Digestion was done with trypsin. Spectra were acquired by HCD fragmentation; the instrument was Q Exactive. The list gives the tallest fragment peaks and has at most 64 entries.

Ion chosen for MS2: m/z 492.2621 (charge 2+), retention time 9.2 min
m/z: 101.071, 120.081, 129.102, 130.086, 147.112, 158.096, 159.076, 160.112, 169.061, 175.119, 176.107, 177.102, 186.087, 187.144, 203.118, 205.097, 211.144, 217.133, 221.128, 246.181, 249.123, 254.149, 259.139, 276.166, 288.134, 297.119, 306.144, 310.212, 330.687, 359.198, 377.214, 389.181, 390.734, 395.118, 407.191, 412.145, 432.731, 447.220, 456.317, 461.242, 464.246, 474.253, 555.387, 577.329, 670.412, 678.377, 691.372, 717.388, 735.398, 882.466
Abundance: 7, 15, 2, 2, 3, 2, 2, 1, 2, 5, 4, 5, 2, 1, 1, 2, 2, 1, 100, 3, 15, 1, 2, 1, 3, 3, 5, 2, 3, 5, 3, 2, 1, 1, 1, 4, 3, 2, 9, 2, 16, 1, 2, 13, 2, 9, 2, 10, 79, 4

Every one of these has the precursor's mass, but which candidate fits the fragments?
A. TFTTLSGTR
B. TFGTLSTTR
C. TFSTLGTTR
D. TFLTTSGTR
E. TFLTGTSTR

Best fit: B

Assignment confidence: secure
Explained peaks:
175.119 → y1
276.166 → y2
377.214 → y3
464.246 → y4
577.329 → y5
678.377 → y6
735.398 → y7
882.466 → y8
249.123 → b2
306.144 → b3
407.191 → b4
259.139 → y2-NH3
447.220 → y4-NH3
330.687 → y6-H2O²⁺
717.388 → y7-H2O
432.731 → y8-H2O²⁺
288.134 → b3-H2O
389.181 → b4-H2O
221.128 → a2
159.076 → internal-GT
177.102 → internal-FG-CO
205.097 → internal-FG
120.081 → immonium F